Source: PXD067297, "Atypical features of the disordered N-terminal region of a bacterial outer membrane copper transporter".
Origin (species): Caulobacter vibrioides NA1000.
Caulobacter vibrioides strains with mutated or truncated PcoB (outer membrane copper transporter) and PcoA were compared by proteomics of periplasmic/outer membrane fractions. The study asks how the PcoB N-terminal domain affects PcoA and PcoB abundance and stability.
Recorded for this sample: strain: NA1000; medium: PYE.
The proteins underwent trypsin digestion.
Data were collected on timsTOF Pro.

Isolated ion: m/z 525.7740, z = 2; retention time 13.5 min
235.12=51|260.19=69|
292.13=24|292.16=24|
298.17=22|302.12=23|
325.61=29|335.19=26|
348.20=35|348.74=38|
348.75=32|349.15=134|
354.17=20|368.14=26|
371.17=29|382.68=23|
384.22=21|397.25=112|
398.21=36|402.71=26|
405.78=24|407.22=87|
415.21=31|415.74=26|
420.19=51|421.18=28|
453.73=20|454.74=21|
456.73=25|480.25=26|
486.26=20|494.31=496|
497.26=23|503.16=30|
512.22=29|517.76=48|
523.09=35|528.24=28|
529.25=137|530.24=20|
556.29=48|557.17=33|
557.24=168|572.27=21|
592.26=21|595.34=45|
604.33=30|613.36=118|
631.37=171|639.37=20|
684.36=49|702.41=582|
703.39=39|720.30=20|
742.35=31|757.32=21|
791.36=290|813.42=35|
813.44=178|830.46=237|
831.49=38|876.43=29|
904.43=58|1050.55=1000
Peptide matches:
#1 GYQAHPHIK: 99%
Elemental formula: C48H71N15O12; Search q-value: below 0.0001; From protein: Thymidylate synthase (thyA, Q9A6H0); Residues: 266-274; Measured neutral mass: 1049.533 Da
Peak labels:
ion	m/z
parent	1050.55
y6	702.41
y4	494.31
b7	791.36
y7	830.46
y7-17	813.44
y5	631.37
b5	557.24
a5	529.25
b3	349.15
y3	397.25
y7-17^2+	407.22
y2	260.19
b8	904.43
b4	420.19
internal-HP	235.12
internal-PHI	348.20
y7^2+	415.74
internal-YQ	292.13
y8^2+	497.26